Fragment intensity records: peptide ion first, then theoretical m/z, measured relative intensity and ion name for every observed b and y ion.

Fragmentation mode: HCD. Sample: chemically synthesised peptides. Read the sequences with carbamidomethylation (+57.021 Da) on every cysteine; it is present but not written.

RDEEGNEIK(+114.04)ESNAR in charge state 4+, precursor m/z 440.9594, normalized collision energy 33
(175.119 26) <y1>
(246.156 28) <y2>
(265.614 7) <b4^2+>
(272.135 42) <b2>
(354.184 11) <y8^3+>
(360.199 35) <y3>
(392.199 9) <y9^3+>
(401.178 80) <b3>
(409.709 46) <y6^2+>
(447.231 88) <y4>
(466.251 22) <y7^2+>
(530.221 48) <b4>
(576.274 100) <y5>
(587.242 51) <b5>
(701.285 35) <b6>
(818.411 39) <y6>
(830.328 27) <b7>
(943.412 11) <b8>

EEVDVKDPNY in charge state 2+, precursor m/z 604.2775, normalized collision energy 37
(182.081 41) <y1>
(259.092 90) <b2>
(296.124 26) <y2>
(358.161 5) <b3>
(393.177 100) <y3>
(408.193 1) <b7^2+>
(473.188 15) <b4>
(508.204 25) <y4>
(572.256 4) <b5>
(636.299 36) <y5>
(735.367 14) <y6>
(815.378 12) <b7>
(850.394 15) <y7>
(949.463 4) <y8>

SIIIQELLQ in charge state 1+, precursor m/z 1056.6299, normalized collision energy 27
(147.076 7) <y1>
(201.123 11) <b2>
(260.160 8) <y2>
(314.207 51) <b3>
(373.245 4) <y3>
(427.292 31) <b4>
(502.287 7) <y4>
(555.350 16) <b5>
(630.346 16) <y5>
(684.393 100) <b6>
(743.430 6) <y6>
(797.477 65) <b7>
(856.514 1) <y7>
(910.561 17) <b8>

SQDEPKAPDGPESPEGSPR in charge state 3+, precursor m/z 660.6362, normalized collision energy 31
(175.119 2) <y1>
(216.098 36) <b2>
(272.172 4) <y2>
(321.664 52) <y6^2+>
(331.125 18) <b3>
(359.204 2) <y3>
(365.180 10) <y7^2+>
(416.225 26) <y4>
(460.167 10) <b4>
(478.228 11) <y9^2+>
(506.738 2) <y10^2+>
(513.230 2) <b10^2+>
(545.268 20) <y5>
(561.757 2) <b11^2+>
(612.778 8) <y12^2+>
(626.278 4) <b12^2+>
(642.321 100) <y6>
(648.297 7) <y13^2+>
(669.794 2) <b13^2+>
(685.315 2) <b6>
(712.344 4) <y14^2+>
(729.353 43) <y7>
(756.352 13) <b7>
(760.871 32) <y15^2+>
(825.392 4) <y16^2+>
(858.395 14) <y8>
(882.905 20) <y17^2+>
(955.448 6) <y9>
(968.432 8) <b9>
(1012.469 14) <y10>
(1025.453 19) <b10>
(1127.496 3) <y11>
(1224.549 23) <y12>
(1251.549 3) <b12>
(1295.586 6) <y13>
(1338.581 4) <b13>